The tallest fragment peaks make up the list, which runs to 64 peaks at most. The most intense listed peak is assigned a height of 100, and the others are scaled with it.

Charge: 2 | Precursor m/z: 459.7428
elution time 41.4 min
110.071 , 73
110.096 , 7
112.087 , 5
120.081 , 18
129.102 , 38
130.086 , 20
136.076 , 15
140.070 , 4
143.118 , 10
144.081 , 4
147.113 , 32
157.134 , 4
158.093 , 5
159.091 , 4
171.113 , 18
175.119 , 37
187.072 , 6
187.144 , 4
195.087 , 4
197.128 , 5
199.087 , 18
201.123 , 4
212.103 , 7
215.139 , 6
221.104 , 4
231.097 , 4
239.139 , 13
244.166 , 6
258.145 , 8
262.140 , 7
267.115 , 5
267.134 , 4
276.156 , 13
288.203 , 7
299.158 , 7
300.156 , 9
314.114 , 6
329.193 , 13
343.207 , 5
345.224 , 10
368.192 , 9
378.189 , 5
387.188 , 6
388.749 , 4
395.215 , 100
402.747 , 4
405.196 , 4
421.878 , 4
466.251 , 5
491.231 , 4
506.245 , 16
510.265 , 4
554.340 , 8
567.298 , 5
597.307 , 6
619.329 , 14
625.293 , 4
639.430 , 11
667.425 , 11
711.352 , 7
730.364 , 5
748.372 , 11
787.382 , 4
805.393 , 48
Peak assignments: [(147.11, "y1 +K"), (276.16, "y2 +E"), (405.20, "y3 +E"), (506.25, "y4 +T"), (619.33, "y5 +L"), (748.37, "y6 +E"), (805.39, "y7 +G"), (171.11, "b2 +LG"), (300.16, "b3 +E"), (129.10, "y1-H2O"), (130.09, "y1-NH3"), (258.15, "y2-H2O"), (387.19, "y3-H2O"), (730.36, "y6-H2O"), (787.38, "y7-H2O"), (143.12, "a2")]
Assignment: LGELTEEK
Match confidence: confident, 99%
Share of listed intensity explained: 33%
Species: Dehalobacter restrictus
Stretches of unproven order: none

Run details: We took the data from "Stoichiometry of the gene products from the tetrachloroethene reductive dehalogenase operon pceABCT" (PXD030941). The analysed material came from Dehalobacter restrictus. Digest: trypsin. Instrument = Orbitrap Exploris 480; fragmentation = HCD.